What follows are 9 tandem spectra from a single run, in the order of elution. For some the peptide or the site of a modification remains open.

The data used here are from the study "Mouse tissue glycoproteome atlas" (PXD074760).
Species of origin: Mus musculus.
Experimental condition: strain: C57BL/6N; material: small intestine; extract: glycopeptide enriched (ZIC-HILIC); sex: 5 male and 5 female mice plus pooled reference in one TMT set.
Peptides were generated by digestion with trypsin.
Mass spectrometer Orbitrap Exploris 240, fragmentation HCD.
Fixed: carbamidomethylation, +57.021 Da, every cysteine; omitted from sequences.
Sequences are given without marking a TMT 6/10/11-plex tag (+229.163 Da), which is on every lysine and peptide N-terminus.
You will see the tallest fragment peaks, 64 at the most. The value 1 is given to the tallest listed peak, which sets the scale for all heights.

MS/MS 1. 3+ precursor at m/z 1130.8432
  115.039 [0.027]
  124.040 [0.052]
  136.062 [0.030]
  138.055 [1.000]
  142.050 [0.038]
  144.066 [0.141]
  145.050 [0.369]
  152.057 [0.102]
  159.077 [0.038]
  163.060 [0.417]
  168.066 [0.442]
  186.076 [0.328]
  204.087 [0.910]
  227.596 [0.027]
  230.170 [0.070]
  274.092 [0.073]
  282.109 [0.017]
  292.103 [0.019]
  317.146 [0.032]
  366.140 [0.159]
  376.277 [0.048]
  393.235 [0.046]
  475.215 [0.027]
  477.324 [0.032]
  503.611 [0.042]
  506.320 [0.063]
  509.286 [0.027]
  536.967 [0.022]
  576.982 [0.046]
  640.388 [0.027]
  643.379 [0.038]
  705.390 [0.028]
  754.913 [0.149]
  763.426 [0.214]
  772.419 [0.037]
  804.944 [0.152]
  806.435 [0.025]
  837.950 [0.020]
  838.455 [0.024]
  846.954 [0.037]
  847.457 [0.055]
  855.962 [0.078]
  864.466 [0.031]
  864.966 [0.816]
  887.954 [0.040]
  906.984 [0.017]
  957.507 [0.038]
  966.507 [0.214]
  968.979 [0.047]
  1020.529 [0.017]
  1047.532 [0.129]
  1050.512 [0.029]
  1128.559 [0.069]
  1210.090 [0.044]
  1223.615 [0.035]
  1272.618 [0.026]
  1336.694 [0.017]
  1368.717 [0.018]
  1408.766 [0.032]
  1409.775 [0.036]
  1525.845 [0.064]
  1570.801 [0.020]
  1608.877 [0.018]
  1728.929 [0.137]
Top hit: YIHENYTK carrying about 1865 Da of N-glycan of unsettled composition (high, 90%)
What each peak is: y1 = 376.277, y2 = 477.324, y3 = 640.388, y6 = 1020.529, b1 = 393.235, b2 = 506.320, b3 = 643.379, b4 = 772.419, HexNAc fragment = 138.055, HexNAc fragment = 144.066, HexNAc-2H2O = 168.066, HexNAc-H2O = 186.076, HexNAc = 204.087, HexHexNAc = 366.140, Y0+++ = 509.286, Y1+++ = 576.982, Y0++ = 763.426, Y1++ = 864.966, Y2++ = 966.507, Y3++ = 1047.532, Y4++ = 1128.559, Y0 = 1525.845, Y1 = 1728.929, cleaved tag = 230.170

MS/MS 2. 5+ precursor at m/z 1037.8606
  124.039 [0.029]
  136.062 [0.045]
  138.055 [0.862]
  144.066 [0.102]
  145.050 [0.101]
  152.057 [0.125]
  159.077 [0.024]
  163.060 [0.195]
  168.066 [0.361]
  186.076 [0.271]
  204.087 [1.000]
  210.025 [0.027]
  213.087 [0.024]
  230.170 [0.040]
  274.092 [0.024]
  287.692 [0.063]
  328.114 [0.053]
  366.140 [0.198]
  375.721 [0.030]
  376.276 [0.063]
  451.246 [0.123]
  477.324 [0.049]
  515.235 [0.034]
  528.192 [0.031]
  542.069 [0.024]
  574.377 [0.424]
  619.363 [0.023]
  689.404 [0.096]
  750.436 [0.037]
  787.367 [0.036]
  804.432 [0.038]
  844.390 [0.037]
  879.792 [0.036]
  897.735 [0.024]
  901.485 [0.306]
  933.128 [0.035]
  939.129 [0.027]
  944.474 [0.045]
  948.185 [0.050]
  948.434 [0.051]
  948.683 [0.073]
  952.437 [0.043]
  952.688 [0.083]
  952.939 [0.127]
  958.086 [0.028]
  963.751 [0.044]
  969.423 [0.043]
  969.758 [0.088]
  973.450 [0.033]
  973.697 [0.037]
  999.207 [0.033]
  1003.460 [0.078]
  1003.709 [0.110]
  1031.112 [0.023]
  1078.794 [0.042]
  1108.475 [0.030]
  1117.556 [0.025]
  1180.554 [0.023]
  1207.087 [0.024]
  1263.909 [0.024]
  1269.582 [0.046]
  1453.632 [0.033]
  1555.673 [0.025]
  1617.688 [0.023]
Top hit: no peptide assigned

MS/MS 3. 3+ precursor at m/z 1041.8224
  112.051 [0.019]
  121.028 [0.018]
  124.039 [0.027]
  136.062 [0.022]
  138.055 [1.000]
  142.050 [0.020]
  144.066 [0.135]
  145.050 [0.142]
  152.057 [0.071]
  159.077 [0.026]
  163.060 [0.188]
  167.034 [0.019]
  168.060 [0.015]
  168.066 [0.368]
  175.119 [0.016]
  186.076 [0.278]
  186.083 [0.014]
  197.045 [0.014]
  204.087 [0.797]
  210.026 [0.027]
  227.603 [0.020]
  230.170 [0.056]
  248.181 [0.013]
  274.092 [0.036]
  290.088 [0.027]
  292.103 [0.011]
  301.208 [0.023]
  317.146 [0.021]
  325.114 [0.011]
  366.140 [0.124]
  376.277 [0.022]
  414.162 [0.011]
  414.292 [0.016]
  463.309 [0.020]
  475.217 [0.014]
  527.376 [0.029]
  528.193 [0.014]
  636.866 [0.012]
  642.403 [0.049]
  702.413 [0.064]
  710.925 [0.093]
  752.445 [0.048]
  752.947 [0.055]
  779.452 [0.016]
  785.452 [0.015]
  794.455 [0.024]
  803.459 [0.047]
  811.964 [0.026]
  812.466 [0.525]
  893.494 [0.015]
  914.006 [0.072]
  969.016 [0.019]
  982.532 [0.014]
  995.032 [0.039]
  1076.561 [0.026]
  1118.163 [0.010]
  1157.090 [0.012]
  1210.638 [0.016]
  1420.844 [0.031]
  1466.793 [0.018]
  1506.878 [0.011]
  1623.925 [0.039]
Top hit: AILDNTTSK, glycosylated (about 1703 Da of glycan, composition uncertain) (high, 90%)
What each peak is: y1 = 376.277, y2 = 463.309, y5 = 779.452, b1 = 301.208, b2 = 414.292, b3 = 527.376, b4 = 642.403, HexNAc fragment = 138.055, HexNAc fragment = 144.066, HexNAc-2H2O = 168.066, HexNAc-H2O = 186.076, HexNAc = 204.087, HexHexNAc = 366.140, Hex2HexNAc = 528.193, Y0++ = 710.925, Y1++ = 812.466, Y2++ = 914.006, Y3++ = 995.032, Y5++ = 1157.090, Y0 = 1420.844, Y1 = 1623.925, internal-NTT = 317.146, cleaved tag = 230.170

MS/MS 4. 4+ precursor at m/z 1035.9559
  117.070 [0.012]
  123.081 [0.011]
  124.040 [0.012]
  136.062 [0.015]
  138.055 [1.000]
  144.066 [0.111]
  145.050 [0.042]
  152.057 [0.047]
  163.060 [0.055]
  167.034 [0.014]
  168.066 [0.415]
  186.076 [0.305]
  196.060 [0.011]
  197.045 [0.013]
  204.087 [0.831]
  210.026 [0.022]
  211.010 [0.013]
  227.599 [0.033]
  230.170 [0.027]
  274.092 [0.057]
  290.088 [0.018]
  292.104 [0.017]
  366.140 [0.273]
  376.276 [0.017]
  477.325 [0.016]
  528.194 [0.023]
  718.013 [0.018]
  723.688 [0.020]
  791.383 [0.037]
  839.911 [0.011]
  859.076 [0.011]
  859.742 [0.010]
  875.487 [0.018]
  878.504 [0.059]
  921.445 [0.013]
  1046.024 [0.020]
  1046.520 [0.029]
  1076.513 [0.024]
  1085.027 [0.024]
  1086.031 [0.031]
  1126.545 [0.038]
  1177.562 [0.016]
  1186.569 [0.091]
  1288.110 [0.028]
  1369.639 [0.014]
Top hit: unassigned

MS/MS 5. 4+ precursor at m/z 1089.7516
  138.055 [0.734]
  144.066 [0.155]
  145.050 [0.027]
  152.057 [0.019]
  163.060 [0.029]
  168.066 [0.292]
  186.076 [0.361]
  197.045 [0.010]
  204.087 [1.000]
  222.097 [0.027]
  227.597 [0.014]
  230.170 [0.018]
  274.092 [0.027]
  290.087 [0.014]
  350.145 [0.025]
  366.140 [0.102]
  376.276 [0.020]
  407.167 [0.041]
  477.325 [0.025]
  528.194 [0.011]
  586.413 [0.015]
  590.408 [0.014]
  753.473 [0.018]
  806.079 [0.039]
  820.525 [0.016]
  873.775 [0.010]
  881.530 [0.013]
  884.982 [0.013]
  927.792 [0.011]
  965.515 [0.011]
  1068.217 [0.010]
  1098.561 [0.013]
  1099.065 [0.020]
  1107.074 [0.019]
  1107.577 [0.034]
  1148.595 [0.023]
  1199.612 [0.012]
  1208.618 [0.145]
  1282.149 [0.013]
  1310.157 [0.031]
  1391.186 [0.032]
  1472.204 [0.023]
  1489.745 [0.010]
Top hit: GNITEYQCHQYITK, glycosylated (about 2143 Da of glycan, composition uncertain) (high, 90%)
What each peak is: y1 = 376.276, y2 = 477.325, y3 = 590.408, y4 = 753.473, y5 = 881.530, HexNAc fragment = 138.055, HexNAc fragment = 144.066, HexNAc-2H2O = 168.066, HexNAc-H2O = 186.076, HexNAc = 204.087, HexHexNAc = 366.140, Hex2HexNAc = 528.194, Y1+++ = 806.079, Y2+++ = 873.775, Y3+++ = 927.792, Y0++ = 1107.074, Y1++ = 1208.618, Y2++ = 1310.157, Y3++ = 1391.186, Y4++ = 1472.204, cleaved tag = 230.170, Y0++ M+1 = 1107.577

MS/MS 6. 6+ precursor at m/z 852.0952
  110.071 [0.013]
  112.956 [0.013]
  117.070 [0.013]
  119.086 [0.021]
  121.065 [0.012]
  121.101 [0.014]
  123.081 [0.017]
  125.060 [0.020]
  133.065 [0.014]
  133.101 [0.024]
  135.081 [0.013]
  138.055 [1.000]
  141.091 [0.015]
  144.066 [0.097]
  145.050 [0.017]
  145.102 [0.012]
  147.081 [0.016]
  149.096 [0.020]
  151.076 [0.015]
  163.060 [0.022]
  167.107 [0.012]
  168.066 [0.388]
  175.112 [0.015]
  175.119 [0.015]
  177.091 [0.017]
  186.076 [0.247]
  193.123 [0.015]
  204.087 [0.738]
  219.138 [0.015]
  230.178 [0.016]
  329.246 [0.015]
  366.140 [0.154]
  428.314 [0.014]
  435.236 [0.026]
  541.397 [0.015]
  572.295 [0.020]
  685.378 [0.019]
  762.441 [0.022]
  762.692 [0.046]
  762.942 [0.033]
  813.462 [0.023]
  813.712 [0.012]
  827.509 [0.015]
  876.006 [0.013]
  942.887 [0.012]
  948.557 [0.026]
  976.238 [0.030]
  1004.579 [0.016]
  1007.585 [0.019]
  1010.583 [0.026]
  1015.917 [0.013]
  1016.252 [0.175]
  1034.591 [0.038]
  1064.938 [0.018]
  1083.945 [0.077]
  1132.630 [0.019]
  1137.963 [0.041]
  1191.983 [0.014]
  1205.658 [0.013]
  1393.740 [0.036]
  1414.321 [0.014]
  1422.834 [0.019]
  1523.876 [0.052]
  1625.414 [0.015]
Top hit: VVLVNTTHKPFDIHVLHPYR plus an N-glycan near 2264 Da; its composition is open (high, 90%)
What each peak is: y1 = 175.119, y3 = 435.236, y4 = 572.295, y5 = 685.378, y8 = 1034.591, y11 = 1393.740, y12++ = 876.006, b3 = 541.397, HexNAc fragment = 138.055, HexNAc fragment = 144.066, HexNAc-2H2O = 168.066, HexNAc-H2O = 186.076, HexNAc = 204.087, HexHexNAc = 366.140, Y1++++ = 762.441, Y0+++ = 948.557, Y1+++ = 1016.252, Y1+Fuc+++ = 1064.938, Y2+++ = 1083.945, Y2+Fuc+++ = 1132.630, Y3+++ = 1137.963, Y4+++ = 1191.983, Y1++ = 1523.876, Y2++ = 1625.414, imm H = 110.071, Y1++++ M+1 = 762.692, Y1++++ M+2 = 762.942

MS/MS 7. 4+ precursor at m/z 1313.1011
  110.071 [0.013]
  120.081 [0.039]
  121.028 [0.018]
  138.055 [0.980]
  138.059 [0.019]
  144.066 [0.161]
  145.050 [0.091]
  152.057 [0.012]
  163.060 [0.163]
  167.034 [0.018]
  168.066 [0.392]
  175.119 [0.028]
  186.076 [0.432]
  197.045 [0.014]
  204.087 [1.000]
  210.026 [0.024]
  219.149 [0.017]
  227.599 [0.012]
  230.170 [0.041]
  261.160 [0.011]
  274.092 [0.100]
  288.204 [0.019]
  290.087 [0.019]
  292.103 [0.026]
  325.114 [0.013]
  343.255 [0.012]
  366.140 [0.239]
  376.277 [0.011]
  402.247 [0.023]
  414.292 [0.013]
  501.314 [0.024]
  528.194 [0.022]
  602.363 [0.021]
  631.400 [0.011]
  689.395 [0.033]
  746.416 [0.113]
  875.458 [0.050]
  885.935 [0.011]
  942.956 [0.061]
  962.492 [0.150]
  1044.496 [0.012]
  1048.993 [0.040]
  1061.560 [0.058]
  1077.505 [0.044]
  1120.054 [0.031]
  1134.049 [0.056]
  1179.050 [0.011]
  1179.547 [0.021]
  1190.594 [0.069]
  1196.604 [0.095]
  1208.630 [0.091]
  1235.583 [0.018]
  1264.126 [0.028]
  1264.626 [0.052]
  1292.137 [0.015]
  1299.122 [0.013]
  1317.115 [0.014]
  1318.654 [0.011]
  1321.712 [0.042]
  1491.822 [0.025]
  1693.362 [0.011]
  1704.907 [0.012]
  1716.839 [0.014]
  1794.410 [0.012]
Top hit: unassigned

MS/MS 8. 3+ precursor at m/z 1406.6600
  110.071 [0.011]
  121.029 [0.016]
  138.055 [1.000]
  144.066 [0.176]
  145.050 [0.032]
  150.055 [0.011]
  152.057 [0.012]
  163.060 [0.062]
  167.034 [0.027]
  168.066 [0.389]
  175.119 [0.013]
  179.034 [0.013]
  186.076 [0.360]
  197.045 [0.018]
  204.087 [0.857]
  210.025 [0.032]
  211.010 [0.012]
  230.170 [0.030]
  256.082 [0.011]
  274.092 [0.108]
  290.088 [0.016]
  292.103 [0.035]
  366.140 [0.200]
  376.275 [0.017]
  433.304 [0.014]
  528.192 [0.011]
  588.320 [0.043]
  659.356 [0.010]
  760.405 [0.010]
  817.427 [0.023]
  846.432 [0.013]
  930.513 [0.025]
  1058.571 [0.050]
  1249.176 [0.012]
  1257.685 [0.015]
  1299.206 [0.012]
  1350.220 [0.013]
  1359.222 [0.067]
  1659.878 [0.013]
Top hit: TAADATGLQPILNQFTPANVSR carrying about 1703 Da of N-glycan of unsettled composition, taking the precursor as the M+1 isotope peak (high, 90%)
What each peak is: y1 = 175.119, b4 = 588.320, b5 = 659.356, b6 = 760.405, b7 = 817.427, b8 = 930.513, b9 = 1058.571, HexNAc fragment = 138.055, HexNAc fragment = 144.066, HexNAc-2H2O = 168.066, HexNAc-H2O = 186.076, HexNAc = 204.087, HexHexNAc = 366.140, Hex2HexNAc = 528.192, Y0++ = 1257.685, Y1++ = 1359.222, cleaved tag = 230.170

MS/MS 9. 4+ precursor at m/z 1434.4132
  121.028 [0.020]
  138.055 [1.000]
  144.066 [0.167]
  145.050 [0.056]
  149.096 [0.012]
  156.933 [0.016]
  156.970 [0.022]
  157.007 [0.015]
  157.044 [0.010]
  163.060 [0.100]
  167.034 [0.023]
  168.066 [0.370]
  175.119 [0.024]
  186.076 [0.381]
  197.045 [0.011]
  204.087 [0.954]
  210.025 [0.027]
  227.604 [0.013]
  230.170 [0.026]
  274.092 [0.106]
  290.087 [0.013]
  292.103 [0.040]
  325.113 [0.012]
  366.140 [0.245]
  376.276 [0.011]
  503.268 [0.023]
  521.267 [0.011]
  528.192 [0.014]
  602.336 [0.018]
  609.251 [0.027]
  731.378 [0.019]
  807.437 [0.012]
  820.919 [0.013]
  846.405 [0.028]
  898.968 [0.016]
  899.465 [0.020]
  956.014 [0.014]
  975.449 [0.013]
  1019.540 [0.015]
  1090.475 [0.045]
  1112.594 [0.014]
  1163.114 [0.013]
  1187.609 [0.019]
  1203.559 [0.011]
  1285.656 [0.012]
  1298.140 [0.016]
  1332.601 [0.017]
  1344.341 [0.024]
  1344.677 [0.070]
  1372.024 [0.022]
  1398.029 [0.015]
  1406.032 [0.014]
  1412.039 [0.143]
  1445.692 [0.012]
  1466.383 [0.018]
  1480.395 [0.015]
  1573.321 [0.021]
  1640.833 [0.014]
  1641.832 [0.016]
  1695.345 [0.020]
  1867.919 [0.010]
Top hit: GSEVEDEDLELFNTSVQLRPPSTAPGPETAAFIER carrying about 1703 Da of N-glycan of unsettled composition, taking the precursor as the M+1 isotope peak (high, 90%)
What each peak is: y1 = 175.119, y7 = 807.437, y11 = 1187.609, y16 = 1640.833, y16++ = 820.919, y17++ = 898.968, y19++ = 1019.540, y21++ = 1112.594, y22++ = 1163.114, b3 = 503.268, b4 = 602.336, b5 = 731.378, b6 = 846.405, b7 = 975.449, b8 = 1090.475, b9 = 1203.559, b10 = 1332.601, b11 = 1445.692, y30-H2O++ = 1641.832, HexNAc fragment = 138.055, HexNAc fragment = 144.066, HexNAc-2H2O = 168.066, HexNAc-H2O = 186.076, HexNAc = 204.087, HexHexNAc = 366.140, Hex2HexNAc = 528.192, Y0+++ = 1344.341, Y1+++ = 1412.039, cleaved tag = 230.170, y17++ M+1 = 899.465, Y0+++ M+1 = 1344.677